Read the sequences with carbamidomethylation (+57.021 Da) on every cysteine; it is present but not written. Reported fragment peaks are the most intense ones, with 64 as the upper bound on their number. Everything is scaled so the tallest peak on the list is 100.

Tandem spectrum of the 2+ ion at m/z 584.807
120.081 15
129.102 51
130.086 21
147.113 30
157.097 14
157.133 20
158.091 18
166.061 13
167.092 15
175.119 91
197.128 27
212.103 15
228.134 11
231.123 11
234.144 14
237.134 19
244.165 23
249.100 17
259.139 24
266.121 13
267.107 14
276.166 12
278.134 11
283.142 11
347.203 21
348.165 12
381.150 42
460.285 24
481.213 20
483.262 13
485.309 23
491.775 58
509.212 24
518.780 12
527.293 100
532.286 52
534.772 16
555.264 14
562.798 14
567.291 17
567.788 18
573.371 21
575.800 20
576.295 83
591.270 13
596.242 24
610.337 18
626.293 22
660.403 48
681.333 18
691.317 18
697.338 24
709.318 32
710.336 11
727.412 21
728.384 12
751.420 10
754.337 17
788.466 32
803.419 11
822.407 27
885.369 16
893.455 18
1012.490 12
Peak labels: none made
Possible sequences: unidentified

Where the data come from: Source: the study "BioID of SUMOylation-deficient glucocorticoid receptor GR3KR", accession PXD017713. The sample comes from Homo sapiens. Enzyme: trypsin. Mass spectrometer: LTQ Orbitrap Elite. Fragmentation method: HCD.